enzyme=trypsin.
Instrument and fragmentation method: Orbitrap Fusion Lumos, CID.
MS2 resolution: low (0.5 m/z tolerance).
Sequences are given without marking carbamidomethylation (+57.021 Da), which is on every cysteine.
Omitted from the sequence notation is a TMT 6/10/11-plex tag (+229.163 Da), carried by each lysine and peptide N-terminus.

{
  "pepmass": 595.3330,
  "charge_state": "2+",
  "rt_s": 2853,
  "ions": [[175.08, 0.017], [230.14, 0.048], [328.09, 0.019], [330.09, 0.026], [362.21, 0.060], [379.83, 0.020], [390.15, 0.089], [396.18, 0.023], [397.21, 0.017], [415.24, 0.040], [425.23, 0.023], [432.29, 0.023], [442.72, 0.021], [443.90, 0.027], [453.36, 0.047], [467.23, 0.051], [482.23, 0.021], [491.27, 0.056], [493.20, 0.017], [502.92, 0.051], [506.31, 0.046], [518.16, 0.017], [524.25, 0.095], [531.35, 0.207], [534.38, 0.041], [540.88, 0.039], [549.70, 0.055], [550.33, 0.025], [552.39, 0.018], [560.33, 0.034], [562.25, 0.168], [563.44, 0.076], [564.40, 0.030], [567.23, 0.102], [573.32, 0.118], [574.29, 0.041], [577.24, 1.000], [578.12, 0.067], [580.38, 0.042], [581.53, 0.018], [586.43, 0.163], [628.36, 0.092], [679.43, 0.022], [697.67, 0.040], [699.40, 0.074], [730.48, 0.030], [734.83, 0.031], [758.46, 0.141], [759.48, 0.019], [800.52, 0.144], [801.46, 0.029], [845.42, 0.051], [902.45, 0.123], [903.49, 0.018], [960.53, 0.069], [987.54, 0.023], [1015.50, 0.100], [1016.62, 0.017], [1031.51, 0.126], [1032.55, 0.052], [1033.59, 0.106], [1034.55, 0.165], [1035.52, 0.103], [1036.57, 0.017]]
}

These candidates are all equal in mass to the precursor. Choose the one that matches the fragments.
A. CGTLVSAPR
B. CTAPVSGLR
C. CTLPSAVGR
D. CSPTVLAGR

Which one? B, CTAPVSGLR.

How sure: near certain
Annotated peaks: 175.08 [y1 +R], 432.29 [y4 +SGL], 531.35 [y5 +V], 628.36 [y6 +P], 699.40 [y7 +A], 800.52 [y8 +T], 390.15 [b1 +C], 491.27 [b2 +T], 562.25 [b3 +A], 758.46 [b5 +PV], 845.42 [b6 +S], 902.45 [b7 +G], 1015.50 [b8 +L], 415.24 [y4-17], 362.21 [a1], 534.38 [a3], 987.54 [a8], 586.43 [precursor-18^2], 563.44 [b3 13C], 759.48 [b5 13C], 801.46 [y8 13C], 903.49 [b7 13C], 1016.62 [b8 13C]